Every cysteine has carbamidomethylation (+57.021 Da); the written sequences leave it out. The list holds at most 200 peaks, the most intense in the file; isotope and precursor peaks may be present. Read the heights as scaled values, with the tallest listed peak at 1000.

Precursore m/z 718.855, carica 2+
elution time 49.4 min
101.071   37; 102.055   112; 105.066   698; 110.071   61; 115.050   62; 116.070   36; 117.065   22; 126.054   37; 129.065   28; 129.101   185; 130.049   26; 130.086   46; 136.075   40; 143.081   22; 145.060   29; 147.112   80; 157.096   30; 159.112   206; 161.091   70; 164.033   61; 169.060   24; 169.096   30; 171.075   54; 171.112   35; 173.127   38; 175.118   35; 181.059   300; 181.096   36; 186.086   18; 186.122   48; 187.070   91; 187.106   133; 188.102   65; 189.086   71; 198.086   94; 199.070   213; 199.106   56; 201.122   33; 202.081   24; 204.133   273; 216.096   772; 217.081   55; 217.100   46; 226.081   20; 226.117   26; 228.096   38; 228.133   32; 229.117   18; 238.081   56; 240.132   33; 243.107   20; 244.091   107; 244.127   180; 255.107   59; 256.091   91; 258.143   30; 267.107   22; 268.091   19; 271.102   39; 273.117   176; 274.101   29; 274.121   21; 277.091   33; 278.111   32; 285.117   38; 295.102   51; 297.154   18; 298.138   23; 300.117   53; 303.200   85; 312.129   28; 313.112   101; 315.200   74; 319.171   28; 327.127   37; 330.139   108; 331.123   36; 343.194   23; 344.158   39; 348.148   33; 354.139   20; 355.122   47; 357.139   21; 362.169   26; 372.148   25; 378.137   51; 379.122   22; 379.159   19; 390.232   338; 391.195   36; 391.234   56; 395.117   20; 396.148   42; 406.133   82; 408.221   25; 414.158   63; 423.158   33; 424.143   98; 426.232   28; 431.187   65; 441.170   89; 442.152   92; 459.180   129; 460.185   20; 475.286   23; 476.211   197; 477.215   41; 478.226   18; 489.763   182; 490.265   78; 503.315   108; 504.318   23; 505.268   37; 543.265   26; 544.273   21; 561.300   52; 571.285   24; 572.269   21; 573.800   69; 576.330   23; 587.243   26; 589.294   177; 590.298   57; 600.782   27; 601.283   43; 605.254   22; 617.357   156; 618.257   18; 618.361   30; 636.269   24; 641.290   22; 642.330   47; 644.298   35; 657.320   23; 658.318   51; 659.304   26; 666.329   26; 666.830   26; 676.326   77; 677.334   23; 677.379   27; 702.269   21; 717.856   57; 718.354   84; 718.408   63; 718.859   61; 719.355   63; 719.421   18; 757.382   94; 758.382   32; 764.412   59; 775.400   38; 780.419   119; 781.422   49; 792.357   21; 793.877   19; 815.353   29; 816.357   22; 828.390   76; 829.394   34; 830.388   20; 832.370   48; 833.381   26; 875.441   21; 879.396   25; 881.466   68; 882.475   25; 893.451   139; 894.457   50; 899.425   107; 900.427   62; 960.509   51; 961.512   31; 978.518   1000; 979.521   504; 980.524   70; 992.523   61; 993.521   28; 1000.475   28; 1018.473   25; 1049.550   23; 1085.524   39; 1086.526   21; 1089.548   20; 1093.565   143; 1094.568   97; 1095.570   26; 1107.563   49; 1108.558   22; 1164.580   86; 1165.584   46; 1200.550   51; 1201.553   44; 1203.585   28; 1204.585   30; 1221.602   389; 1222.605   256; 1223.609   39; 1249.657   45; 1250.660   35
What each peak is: 147.112 y1 | 204.133 y2 | 303.200 y3 | 390.232 y4 | 503.315 y5 | 617.357 y6 | 780.419 y7 | 881.466 y8 | 978.518 y9 | 489.763 y9++ | 1107.563 y10 | 1164.580 y11 | 1221.602 y12 | 216.096 b2 | 273.117 b3 | 330.139 b4 | 459.180 b5 | 129.101 y1-H2O | 130.086 y1-NH3 | 186.122 y2-H2O | 187.106 y2-NH3 | 960.509 y9-H2O | 1089.548 y10-H2O | 1203.585 y12-H2O | 1204.585 y12-NH3 | 666.329 y13-H2O++ | 198.086 b2-H2O | 199.070 b2-NH3 | 255.107 b3-H2O | 256.091 b3-NH3 | 312.129 b4-H2O | 313.112 b4-NH3 | 441.170 b5-H2O | 442.152 b5-NH3 | 188.102 a2 | 431.187 a5 | 115.050 internal-GG | 157.096 internal-VG | 169.060 internal-GE-H2O | 171.112 internal-PT-CO | 173.127 internal-IS-CO | 181.096 internal-PT-H2O | 186.086 internal-QG | 187.070 internal-GE | 199.106 internal-PT | 201.122 internal-IS | 226.081 internal-GGE-H2O | 226.117 internal-SVG-H2O | 228.133 internal-NI | 243.107 internal-QGG | 244.091 internal-GGE | 244.127 internal-SVG | 278.111 internal-YN | 344.158 internal-PTY-H2O | 362.169 internal-PTY | 372.148 internal-QGGE | 379.159 internal-TYN | 391.195 internal-YNI | 476.211 internal-PTYN | 478.226 internal-YNIS | 589.294 internal-PTYNI | 676.326 internal-PTYNIS | 101.071 imm Q | 102.055 imm E | 136.075 imm Y | 217.100 b2 13C | 274.121 b3 13C | 391.234 y4 13C | 460.185 b5 13C | 477.215 internal-PTYN 13C | 490.265 y9++ 13C | 504.318 y5 13C | 590.298 internal-PTYNI 13C | 618.361 y6 13C | 666.830 y13-H2O++ 13C | 677.334 internal-PTYNIS 13C | 781.422 y7 13C | 882.475 y8 13C | 961.512 y9-H2O 13C | 979.521 y9 13C | 980.524 y9 13C2 | 1108.558 y10 13C | 1165.584 y11 13C | 1222.605 y12 13C | 1223.609 y12 13C2
First choice: SQGGEPTYNISVGK
Probability: 99%
Modifications: none | Formula: C61H97N17O23 | Monoisotopic mass: 1435.6943 Da | Cleavages seen: 12 of 13 | Stretches of unproven order: S1-Q2
Probably co-isolated: TSPAEHGGSVGSESGGSAIDSVAGEHSVSGR (4+), giving 175.118 y1 | 189.086 b2 | 319.171 y3 | 505.268 y5 | 642.330 y6 | 828.390 y8 | 899.425 y9 | 1085.524 y11 | 1200.550 y12

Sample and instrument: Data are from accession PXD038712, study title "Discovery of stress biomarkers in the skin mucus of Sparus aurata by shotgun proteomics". In terms of species, the sample is from Sparus aurata. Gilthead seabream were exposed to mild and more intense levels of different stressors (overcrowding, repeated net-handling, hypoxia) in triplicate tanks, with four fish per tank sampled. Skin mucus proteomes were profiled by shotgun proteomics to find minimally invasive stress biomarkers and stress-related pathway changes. The peptides come from proteins digested with trypsin. The measurements were made on Q Exactive.